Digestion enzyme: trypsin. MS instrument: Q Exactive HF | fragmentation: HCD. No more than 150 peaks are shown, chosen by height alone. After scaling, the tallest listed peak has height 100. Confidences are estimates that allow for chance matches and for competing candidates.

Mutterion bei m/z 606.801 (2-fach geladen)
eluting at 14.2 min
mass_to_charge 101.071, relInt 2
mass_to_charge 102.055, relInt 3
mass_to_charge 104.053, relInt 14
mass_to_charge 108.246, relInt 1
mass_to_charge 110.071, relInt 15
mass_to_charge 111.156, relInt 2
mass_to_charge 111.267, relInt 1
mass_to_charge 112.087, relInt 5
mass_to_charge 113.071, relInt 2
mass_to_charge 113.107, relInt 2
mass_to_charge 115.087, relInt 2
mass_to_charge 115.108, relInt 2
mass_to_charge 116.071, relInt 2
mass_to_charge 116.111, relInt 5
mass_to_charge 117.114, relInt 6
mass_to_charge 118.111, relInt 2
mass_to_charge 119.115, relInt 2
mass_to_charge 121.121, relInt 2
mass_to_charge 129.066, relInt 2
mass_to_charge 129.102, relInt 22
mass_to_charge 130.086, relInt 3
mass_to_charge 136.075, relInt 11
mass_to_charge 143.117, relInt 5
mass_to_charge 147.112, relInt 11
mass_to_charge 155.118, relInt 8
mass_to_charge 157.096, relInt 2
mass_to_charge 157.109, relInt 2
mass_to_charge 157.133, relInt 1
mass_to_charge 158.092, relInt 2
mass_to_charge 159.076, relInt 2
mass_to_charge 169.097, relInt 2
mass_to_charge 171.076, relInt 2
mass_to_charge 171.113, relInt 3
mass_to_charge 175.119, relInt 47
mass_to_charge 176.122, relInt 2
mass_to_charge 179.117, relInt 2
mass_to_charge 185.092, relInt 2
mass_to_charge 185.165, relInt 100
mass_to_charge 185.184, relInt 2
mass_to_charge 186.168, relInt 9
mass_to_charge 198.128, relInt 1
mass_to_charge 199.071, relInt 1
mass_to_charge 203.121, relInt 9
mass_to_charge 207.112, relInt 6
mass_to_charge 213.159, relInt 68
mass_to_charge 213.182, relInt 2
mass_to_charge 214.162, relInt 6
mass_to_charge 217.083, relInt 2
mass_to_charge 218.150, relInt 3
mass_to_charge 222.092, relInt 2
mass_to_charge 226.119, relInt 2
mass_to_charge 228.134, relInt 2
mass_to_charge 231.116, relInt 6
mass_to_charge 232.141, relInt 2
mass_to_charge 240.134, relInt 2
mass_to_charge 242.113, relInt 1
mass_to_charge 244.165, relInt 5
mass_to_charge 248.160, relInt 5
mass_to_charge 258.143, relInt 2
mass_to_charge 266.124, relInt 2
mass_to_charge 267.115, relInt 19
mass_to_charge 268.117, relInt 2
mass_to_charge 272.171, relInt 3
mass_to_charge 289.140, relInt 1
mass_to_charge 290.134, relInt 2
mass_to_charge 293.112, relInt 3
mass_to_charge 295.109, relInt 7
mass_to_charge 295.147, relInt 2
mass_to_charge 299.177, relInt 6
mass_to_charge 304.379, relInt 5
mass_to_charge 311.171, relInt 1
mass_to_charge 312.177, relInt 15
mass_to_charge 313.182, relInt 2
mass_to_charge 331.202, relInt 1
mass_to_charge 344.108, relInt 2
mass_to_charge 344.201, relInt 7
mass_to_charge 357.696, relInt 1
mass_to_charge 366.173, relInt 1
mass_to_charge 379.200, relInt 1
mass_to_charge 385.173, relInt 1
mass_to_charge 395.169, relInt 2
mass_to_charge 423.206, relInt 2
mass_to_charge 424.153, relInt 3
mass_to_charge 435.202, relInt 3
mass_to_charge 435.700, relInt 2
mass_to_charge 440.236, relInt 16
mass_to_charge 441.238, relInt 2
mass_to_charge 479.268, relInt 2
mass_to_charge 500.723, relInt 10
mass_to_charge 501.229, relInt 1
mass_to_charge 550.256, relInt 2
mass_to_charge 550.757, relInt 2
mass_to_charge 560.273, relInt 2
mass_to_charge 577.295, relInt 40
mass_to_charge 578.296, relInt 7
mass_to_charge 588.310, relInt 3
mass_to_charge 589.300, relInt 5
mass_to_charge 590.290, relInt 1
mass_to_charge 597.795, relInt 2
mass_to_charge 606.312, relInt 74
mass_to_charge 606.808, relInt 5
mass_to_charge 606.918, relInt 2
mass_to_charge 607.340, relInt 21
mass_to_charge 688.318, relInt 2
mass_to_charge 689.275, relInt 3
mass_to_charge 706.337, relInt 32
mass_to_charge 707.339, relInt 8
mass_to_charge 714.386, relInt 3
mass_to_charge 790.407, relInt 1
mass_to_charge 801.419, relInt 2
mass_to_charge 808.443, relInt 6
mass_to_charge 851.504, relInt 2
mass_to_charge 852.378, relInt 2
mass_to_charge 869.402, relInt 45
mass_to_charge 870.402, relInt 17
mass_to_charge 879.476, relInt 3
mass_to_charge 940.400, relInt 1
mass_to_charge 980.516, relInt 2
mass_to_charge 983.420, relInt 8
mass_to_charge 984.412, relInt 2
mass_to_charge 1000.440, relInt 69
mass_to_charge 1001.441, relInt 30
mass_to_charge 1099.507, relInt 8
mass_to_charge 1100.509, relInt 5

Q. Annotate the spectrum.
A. y1 +R (175.119); y2 +H (312.177); y3 +Q (440.236); y4 +H (577.295); y5 +E (706.337); y6 +Y (869.402); y6++ (435.202); y7 +M (1000.440); y7++ (500.723); y8 +V (1099.507); y8++ (550.256); b2 +IV (213.159); b3 +M (344.201); y1-H2O (157.109); y1-NH3 (158.092); y3-NH3 (423.206); y4-NH3 (560.273); y6-NH3 (852.378); y7-NH3 (983.420); a2 (185.165); precursor-H2O++ (597.795); internal VM-CO (203.121); internal VM (231.116); internal HQ (266.124); internal MY-CO (267.115); internal YE (293.112); internal MY (295.109); internal EHQ (395.169); internal MYE (424.153); Q immonium (101.071); E immonium (102.055); M immonium (104.053); H immonium (110.071); R-NH3 immonium (112.087); Y immonium (136.075); y1 isotope (176.122); a2 isotope (186.168); b2 isotope (214.162); internal MY-CO isotope (268.117); y2 isotope (313.182); y6++ isotope (435.700); y3 isotope (441.238); y7++ isotope (501.229); y8++ isotope (550.757); y4 isotope (578.296); y5 isotope (707.339); y6 isotope (870.402); y7 isotope (1001.441); y8 isotope (1100.509)

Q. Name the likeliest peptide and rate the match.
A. IVMYEHQHR (99%)

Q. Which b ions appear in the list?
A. b2 and b3.

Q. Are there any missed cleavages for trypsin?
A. No missed sites.

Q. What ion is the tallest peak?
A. That peak, m/z 185.165, is a2: the first 2 residues (IV), charge 1+, minus CO.